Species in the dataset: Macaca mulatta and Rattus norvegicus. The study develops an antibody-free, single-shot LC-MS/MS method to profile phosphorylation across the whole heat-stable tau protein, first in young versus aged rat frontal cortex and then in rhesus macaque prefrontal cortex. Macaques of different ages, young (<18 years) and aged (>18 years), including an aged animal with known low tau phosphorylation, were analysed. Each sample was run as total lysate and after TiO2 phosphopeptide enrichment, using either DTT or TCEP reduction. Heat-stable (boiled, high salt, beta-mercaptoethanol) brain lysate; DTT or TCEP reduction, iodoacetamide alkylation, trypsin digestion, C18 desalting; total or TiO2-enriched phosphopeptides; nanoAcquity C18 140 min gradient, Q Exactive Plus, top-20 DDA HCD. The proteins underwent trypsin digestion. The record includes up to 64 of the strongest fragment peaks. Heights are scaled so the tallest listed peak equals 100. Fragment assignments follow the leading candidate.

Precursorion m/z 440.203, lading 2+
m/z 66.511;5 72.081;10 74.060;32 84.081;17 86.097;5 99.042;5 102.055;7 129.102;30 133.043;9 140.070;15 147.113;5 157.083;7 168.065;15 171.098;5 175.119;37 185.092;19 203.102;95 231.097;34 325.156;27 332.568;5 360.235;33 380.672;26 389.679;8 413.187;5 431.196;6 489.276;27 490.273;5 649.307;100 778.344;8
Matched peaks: a1 = 74.060; imm K-NH3 = 84.081; imm E = 102.055; imm C(cam) = 133.043; y1 = 175.119; a2 = 203.102; b2 = 231.097; y5++ = 325.156; y3 = 360.235; y6-H2O++ = 380.672; y6++ = 389.679; precursor-H2O++ = 431.196; y4 = 489.276; y5 = 649.307; y6 = 778.344
Assignment: TEC(+57.02)EGKR
Estimated probability: 99%
Modified residues: carbamidomethylation on C3 | Formula: C33H58N12O14S | Calculated mass: 878.3916 Da | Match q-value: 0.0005 | Precursor neutral mass: 878.391 Da | Order taken from the database: G5-K6